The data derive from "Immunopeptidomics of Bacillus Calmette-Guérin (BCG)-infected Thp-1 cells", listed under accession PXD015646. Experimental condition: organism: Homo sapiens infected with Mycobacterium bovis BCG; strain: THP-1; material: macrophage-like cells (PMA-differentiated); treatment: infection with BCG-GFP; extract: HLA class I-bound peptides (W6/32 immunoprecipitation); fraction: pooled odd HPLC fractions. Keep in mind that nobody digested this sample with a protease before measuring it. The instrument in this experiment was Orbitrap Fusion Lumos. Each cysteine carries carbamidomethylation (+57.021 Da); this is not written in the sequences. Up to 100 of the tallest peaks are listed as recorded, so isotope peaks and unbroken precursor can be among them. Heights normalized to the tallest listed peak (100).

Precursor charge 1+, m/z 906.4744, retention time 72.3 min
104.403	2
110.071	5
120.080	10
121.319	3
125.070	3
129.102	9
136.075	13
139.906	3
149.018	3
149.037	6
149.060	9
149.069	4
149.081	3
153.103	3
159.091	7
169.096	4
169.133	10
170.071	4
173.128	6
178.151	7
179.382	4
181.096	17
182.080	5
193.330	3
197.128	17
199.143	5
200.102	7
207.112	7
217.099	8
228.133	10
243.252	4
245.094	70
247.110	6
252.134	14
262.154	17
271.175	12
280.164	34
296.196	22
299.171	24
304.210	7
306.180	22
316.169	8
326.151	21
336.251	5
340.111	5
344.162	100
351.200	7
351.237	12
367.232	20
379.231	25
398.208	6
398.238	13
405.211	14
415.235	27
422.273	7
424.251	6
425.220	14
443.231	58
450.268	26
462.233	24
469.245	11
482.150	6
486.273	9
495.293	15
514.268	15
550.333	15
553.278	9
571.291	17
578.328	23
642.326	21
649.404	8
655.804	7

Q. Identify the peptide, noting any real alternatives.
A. M(+15.99)PVVAGAVF (almost certain, 99%)

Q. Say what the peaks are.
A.
imm(F): 120.080
b2-CH4SO: 181.096
AGA internal: 200.102
a2: 217.099
VAG internal: 228.133
b2: 245.094
b3-CH4SO: 280.164
PVV internal: 296.196
VAGA internal: 299.171
a3: 316.169
b3: 344.162
PVVA internal: 367.232
b4-CH4SO: 379.231
a4: 415.235
PVVAG internal: 424.251
b4-H2O: 425.220
b4: 443.231
b5-CH4SO: 450.268
a5: 486.273
PVVAGA internal: 495.293
b5: 514.268
b6-H2O: 553.278
b6: 571.291
b7-CH4SO: 578.328
b7: 642.326

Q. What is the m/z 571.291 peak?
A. m/z 571.291 is b6: the first 6 residues (MPVVAG), charge 1+.

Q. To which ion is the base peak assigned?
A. That peak, m/z 344.162, is b3: the first 3 residues (MPV), charge 1+.

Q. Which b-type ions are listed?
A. b2, b3, b4, b5, b6 and b7.

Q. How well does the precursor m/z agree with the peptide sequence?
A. Computed m/z 906.4754, giving -1.1 ppm error.